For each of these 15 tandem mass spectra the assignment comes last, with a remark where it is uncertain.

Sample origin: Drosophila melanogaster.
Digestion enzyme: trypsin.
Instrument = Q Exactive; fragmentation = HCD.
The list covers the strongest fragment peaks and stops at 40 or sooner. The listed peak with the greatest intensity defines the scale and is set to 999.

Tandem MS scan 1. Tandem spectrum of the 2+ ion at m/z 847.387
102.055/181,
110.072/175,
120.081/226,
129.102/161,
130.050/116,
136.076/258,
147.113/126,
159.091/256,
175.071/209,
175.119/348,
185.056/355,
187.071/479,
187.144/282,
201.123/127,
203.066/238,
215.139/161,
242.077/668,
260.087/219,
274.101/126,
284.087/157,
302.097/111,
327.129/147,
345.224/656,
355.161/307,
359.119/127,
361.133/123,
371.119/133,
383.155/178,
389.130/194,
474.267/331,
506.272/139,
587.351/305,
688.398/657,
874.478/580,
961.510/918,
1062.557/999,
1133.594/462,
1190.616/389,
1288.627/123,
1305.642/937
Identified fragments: y1 +R = 175.12 | y3 +GL = 345.22 | y4 +E = 474.27 | y5 +L = 587.35 | y6 +T = 688.40 | y7 +W = 874.48 | y8 +S = 961.51 | y9 +T = 1062.56 | y10 +A = 1133.59 | y11 +G = 1190.62 | y12 +N[Deamidated] = 1305.64 | b2 +DS = 203.07 | b3 +G = 260.09 | b4 +E = 389.13 | y12-NH3 = 1288.63 | b2-H2O = 185.06 | b3-H2O = 242.08 | b4-H2O = 371.12 | a2 = 175.07 | a4 = 361.13 | int GE = 187.07 | int TL-CO = 187.14 | int TL = 215.14 | int SGE = 274.10 | int GEN[Deamidated]-H2O = 284.09 | int GEN[Deamidated] = 302.10 | int GEN[Deamidated]G = 359.12 | immonium E = 102.06 | immonium W = 159.09
Proposed peptides:
#1 DSGEN[Deamidated]GATSWTLEGLR, probability 0.99

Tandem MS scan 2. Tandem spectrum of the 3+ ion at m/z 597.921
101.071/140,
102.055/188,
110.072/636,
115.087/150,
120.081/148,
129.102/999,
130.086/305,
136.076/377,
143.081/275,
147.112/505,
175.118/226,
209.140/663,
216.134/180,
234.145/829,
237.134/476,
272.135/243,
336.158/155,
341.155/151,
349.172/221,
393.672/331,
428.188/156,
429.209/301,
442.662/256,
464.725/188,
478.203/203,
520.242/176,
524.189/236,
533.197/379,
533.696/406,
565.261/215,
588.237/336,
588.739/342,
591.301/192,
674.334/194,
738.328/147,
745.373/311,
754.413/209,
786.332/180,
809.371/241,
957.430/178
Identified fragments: y1 +K = 147.11 | y2 +S = 234.15 | y3 +D = 349.17 | y5 +LE = 591.30 | y6 +M[Oxidation] = 738.33 | y7 +A = 809.37 | b2 +RD = 272.14 | b7^2+ = 442.66 | y1-H2O = 129.10 | y1-NH3 = 130.09 | y2-H2O = 216.13 | y6-CH4SO = 674.33 | y7-CH4SO = 745.37 | b3-H3PO4 = 341.16 | b4-H3PO4 = 428.19 | b6-H3PO4^2+ = 336.16 | b7-H3PO4 = 786.33 | b7-H3PO4^2+ = 393.67 | p-H3PO4^3+ = 565.26 | immonium E = 102.06
Proposed peptides:
#1 RDS[Phospho]SKDDVAM[Oxidation]LEDSK, probability 0.70
#2 RDSS[Phospho]KDDVAM[Oxidation]LEDSK, probability 0.25

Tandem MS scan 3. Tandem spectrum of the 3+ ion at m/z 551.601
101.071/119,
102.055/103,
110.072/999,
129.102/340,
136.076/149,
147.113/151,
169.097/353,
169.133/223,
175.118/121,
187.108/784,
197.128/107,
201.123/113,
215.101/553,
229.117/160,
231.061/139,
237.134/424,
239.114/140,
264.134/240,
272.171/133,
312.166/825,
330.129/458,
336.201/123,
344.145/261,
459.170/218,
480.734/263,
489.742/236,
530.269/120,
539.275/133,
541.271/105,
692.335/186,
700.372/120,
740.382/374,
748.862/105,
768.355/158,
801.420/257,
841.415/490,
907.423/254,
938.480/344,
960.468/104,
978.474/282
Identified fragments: y1 +K = 147.11 | y1-H2O = 129.10 | immonium H = 110.07
Proposed peptides:
#1 SSSSKHGSSSSPSKSSK via the M+1 peak, probability 0.20
#2 DLDDVRMIM[Oxidation]ETLGK via the M+1 peak, probability 0.20
#3 DLDDVRM[Oxidation]IMETLGK via the M+1 peak, probability 0.10

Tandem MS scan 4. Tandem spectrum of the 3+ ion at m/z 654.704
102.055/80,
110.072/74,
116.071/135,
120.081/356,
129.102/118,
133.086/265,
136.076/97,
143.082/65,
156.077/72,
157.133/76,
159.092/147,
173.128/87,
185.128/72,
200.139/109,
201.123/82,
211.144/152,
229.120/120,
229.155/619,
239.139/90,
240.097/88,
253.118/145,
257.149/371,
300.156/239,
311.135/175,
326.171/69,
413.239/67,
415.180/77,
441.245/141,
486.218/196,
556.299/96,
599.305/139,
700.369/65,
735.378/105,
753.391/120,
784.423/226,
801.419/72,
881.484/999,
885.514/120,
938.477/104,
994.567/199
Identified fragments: y8 = 881.48 | y8^2+ = 441.25 | y9 +L = 994.57 | b2 +[Acetyl]-TL = 257.15 | b5 +IDA = 556.30 | y1-H2O = 129.10 | b2-H2O = 239.14 | a1 = 116.07 | a2 = 229.16 | int AL-CO = 157.13 | int AL = 185.13 | int ID-CO = 201.12 | int LP = 211.14 | int ID = 229.12 | int IDA = 300.16 | int LIDA = 413.24 | int DALD = 415.18
Proposed peptides:
#1 [Acetyl]-TLIDALDAILPPARPTDK, probability 0.35

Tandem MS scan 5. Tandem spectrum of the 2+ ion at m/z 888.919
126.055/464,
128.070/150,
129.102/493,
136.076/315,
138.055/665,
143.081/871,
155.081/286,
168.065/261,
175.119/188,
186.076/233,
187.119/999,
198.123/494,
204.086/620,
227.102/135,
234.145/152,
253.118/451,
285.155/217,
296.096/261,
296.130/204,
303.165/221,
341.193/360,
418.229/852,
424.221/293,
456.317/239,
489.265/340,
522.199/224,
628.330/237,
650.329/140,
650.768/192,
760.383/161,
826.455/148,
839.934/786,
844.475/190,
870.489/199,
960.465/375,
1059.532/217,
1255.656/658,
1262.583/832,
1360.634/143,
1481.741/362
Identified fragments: y2 +SK = 234.15 | y4 +PS = 418.23 | y5 +A = 489.27 | y8 +AAE = 760.38 | y10 +AE = 960.47 | y11 +V = 1059.53 | y13 +PV = 1255.66 | y13^2+ = 628.33 | y15 +PE = 1481.74 | b2 +KS[Phospho] = 296.10 | b4 +PE = 522.20 | y1-H2O = 129.10 | y3-H2O = 303.17 | b2-H3PO4 = 198.12 | b4-H3PO4 = 424.22 | p-H3PO4^2+ = 839.93
Proposed peptides:
#1 KS[Phospho]PEPVVAEAAEAPSSK, probability 0.90

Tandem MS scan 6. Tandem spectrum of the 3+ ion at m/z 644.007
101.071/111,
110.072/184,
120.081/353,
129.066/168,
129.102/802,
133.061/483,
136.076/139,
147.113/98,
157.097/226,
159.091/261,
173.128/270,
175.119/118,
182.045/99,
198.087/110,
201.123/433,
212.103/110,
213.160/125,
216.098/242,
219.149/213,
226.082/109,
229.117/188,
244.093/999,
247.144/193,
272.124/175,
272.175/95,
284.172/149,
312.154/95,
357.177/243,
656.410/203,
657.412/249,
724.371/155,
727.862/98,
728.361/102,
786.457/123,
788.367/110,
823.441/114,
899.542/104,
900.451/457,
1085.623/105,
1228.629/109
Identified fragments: y1 +K = 147.11 | y2 +H = 284.17 | y7 = 900.45 | y10 +TNL = 1228.63 | b2 +N[Deamidated]Q = 244.09 | b3 +I = 357.18 | y1-H2O = 129.10 | b2-H2O = 226.08 | a2 = 216.10 | immonium Q = 101.07 | immonium H = 110.07 | immonium F = 120.08 | immonium Y = 136.08
Proposed peptides:
#1 N[Deamidated]QIVFVTNLPNEYLHK, probability 0.85

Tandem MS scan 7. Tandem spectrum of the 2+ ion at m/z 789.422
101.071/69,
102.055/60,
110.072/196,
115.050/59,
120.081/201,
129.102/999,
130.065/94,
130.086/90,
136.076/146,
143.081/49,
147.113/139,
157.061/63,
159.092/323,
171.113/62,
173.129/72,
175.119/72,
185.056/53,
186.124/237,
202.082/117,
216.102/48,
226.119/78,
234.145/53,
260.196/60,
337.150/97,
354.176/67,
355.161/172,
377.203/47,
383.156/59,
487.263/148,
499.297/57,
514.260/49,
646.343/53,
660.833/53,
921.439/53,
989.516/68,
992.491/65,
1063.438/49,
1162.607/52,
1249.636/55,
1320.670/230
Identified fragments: y1 +K = 147.11 | y2 +L = 260.20 | y5 +EQE = 646.34 | y8 +TEI = 989.52 | y11 +PSF = 1320.67 | y11^2+ = 660.83 | y1-H2O = 129.10 | y1-NH3 = 130.09 | a2 = 101.07 | immonium E = 102.06 | immonium F = 120.08
Proposed peptides:
#1 AGKPSFTEIEQELK via the M+1 peak, probability 0.85

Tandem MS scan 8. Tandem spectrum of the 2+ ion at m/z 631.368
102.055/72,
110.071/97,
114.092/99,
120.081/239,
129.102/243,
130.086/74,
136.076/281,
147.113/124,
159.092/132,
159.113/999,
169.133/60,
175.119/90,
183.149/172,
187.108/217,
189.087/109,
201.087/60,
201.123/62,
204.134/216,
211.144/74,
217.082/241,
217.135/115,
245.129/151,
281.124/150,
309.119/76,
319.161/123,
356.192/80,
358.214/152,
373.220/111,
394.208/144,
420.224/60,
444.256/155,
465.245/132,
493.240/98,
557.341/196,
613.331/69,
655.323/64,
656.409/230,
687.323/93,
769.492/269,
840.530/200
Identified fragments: y1 +R = 175.12 | y3 +PT = 373.22 | y4 +A = 444.26 | y5 +L = 557.34 | y6 +V = 656.41 | y7 +L = 769.49 | y8 +A = 840.53 | b4 = 309.12 | b6 +IA = 493.24 | y3-NH3 = 356.19 | a4 = 281.12 | a6 = 465.25
Proposed peptides:
#1 GD[Dehydrated]GPIALVLAPTR, probability 0.85

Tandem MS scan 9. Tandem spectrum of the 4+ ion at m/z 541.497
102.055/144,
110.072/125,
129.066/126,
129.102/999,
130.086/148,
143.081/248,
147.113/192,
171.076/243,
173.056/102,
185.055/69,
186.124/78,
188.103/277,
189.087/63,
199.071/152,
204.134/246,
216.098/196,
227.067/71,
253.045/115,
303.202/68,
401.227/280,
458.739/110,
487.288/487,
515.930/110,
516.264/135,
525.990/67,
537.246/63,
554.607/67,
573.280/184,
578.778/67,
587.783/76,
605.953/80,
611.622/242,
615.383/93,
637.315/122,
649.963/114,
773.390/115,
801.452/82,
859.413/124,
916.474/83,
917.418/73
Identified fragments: y1 +K = 147.11 | y2 +G = 204.13 | y3 +V = 303.20 | y5 +PS = 487.29 | y6 +K = 615.38 | y8 +GE = 801.45 | y8^2+ = 401.23 | y9 +D = 916.47 | y9^2+ = 458.74 | y11^2+ +EE = 587.78 | y12^2+ +V = 637.32 | y15^2+ +GSK = 773.39 | y15^3+ = 515.93 | y17^2+ +GD = 859.41 | y17^3+ = 573.28 | y18^3+ +N[Deamidated] = 611.62 | y19^3+ +D = 649.96 | b2 +NT = 216.10 | y1-H2O = 129.10 | y1-NH3 = 130.09 | y2-H2O = 186.12 | y11-H2O^2+ = 578.78 | b2-NH3 = 199.07 | a2 = 188.10 | p-NH3^4+ = 537.25 | int N[Deamidated]G = 173.06 | immonium E = 102.06 | y15^3+ isotope = 516.26
Proposed peptides:
#1 NTDN[Deamidated]GDGSKVEEDGEKPSVGK, probability 0.90

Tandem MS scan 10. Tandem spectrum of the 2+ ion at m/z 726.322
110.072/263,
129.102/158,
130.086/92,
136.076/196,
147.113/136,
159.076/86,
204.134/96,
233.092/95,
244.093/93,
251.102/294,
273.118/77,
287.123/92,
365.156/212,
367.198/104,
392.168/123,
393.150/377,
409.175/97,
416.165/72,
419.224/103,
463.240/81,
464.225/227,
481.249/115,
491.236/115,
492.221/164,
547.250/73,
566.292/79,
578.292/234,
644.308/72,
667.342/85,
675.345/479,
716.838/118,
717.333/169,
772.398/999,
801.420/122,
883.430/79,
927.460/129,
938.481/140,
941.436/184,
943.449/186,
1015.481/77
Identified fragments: y1 +K = 147.11 | y2 +G = 204.13 | y3 +Y = 367.20 | y5 +PN = 578.29 | y6 +P = 675.35 | y7 +P = 772.40 | y9 +NE = 1015.48 | b2 +TG = 159.08 | y1-H2O = 129.10 | y1-NH3 = 130.09 | y8-H2O = 883.43 | int NE = 244.09 | immonium Y = 136.08
Proposed peptides:
#1 TGN[Deamidated]YNEPPPNYGK, probability 0.60
#2 TGNYN[Deamidated]EPPPNYGK, probability 0.15
#3 TGNYNEPPPNYGK via the M+1 peak, probability 0.15

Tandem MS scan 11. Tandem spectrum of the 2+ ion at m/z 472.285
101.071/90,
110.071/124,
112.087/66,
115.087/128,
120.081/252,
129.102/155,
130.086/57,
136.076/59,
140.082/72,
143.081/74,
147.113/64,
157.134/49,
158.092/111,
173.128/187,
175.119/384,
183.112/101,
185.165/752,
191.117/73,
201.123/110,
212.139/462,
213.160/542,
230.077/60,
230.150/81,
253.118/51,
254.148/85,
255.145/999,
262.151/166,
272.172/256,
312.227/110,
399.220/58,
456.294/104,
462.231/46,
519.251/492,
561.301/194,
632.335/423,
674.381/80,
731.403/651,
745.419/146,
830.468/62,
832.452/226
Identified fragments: y1 +R = 175.12 | y2 +S = 262.15 | y4 +AE = 462.23 | y5 +G = 519.25 | y6 +I = 632.34 | y7 +V = 731.40 | y8 +V = 830.47 | b2 +IV = 213.16 | b3 +V = 312.23 | y1-NH3 = 158.09 | a2 = 185.17 | immonium R-NH3 = 112.09
Proposed peptides:
#1 IVVIGAESR, probability 0.90

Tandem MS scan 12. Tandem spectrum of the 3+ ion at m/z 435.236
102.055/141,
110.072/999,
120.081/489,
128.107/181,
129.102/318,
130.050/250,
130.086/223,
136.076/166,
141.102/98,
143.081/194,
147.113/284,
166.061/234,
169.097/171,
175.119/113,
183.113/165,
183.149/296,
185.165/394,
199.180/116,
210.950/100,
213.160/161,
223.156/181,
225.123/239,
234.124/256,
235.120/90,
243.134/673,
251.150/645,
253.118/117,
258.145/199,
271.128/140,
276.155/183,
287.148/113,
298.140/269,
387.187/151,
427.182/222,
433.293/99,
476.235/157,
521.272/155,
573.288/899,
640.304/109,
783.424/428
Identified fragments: y1 +K = 147.11 | y2 +E = 276.16 | y4 +AE = 476.24 | y5 +P = 573.29 | y5^2+ = 287.15 | y7 +PL = 783.42 | b2 +[Acetyl]-DL = 271.13 | b4 +LH = 521.27 | y1-H2O = 129.10 | y1-NH3 = 130.09 | y2-H2O = 258.15 | y3-H2O = 387.19 | b2-H2O = 253.12 | a1 = 130.05 | a2 = 243.13 | int PA-CO = 141.10 | int PA = 169.10 | int LH-CO = 223.16 | int HP = 235.12 | int LH = 251.15 | int PAE = 298.14 | int PAEE = 427.18 | immonium E = 102.06 | immonium H = 110.07
Proposed peptides:
#1 [Acetyl]-DLLHPLPAEEK, probability 0.80

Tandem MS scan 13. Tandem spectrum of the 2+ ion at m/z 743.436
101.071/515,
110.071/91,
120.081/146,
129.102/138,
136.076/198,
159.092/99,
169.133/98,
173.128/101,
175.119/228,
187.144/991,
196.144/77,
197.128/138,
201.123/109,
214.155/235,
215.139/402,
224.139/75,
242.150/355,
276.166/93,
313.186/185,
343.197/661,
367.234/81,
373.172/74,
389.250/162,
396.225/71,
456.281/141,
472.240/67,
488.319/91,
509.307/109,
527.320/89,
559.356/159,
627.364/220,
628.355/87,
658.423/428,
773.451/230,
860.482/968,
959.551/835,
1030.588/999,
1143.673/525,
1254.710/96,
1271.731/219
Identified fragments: y6 = 773.45 | y8 +EK = 1030.59 | y9 +L = 1143.67 | y10 +Q = 1271.73 | b2 +LT = 215.14 | b3 +Q = 343.20 | b4 +L = 456.28 | y1-H2O = 129.10 | y10-NH3 = 1254.71 | y10-H2O^2+ = 627.36 | b2-H2O = 197.13 | a2 = 187.14 | int QL-CO = 214.16 | int QL = 242.15 | int TQLE = 472.24 | immonium Q = 101.07 | immonium W = 159.09
Proposed peptides:
#1 LTQLEKLLPTW[Oxidation]K, probability 0.35
#2 LTQLEKLLP[Oxidation]TWK, probability 0.05

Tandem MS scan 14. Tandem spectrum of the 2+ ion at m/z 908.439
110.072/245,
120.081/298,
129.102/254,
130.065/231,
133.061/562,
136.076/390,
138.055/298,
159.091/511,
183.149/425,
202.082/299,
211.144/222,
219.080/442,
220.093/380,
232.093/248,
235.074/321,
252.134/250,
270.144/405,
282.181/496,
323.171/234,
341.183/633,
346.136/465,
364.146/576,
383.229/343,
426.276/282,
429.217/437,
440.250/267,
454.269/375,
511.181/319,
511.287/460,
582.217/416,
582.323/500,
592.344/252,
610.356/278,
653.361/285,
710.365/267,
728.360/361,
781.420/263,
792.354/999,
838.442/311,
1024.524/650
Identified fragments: y1 +N = 133.06 | y2 +S = 220.09 | y4 +SG = 364.15 | y5 +M[Oxidation] = 511.18 | y6 +A = 582.22 | y8 +PI = 792.35 | b3 +APT = 270.14 | b4 +A = 341.18 | b5 +I = 454.27 | b6 +Q = 582.32 | b7 +A = 653.36 | b8 +Q = 781.42 | b9 +G = 838.44 | b10 +W = 1024.52 | y2-H2O = 202.08 | y4-H2O = 346.14 | y8-CH4SO = 728.36 | b3-H2O = 252.13 | b4-H2O = 323.17 | int PI-CO = 183.15 | int PI = 211.14 | int AM[Oxidation] = 219.08 | int SGS = 232.09 | int M[Oxidation]S = 235.07 | int PIA = 282.18 | int PTAI = 383.23 | int PIAM[Oxidation] = 429.22 | int PTAIQ = 511.29 | immonium W = 159.09
Proposed peptides:
#1 APTAIQAQGWPIAM[Oxidation]SGSN, probability 0.99

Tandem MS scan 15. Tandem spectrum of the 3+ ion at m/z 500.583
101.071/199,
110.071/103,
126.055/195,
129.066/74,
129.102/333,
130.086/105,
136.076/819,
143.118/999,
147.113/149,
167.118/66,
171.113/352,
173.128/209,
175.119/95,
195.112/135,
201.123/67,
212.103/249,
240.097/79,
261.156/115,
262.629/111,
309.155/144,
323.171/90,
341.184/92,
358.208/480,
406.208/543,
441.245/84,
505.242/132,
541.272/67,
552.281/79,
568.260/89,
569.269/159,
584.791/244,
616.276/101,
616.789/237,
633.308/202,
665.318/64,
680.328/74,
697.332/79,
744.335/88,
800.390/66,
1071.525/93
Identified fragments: y1 +K = 147.11 | y2 +N = 261.16 | y3 +P = 358.21 | y4 +M[Oxidation] = 505.24 | y5 +Q = 633.31 | y9^2+ = 568.26 | y10^2+ +P = 616.79 | y11^2+ +P = 665.32 | b2 +AV = 171.11 | y1-H2O = 129.10 | y1-NH3 = 130.09 | y3-NH3 = 341.18 | y4-CH4SO = 441.25 | y5-NH3 = 616.28 | y6-NH3 = 744.34 | y9-CH4SO = 1071.53 | y10-CH4SO^2+ = 584.79 | a2 = 143.12 | int PP-CO = 167.12 | int PP = 195.11 | int PN = 212.10 | int PPN = 309.16 | int PPPN = 406.21 | int PPPNY = 569.27 | int PPPNYQ = 697.33 | immonium Q = 101.07 | immonium Y = 136.08
Proposed peptides:
#1 AVPPPNYQQM[Oxidation]PNK, probability 0.99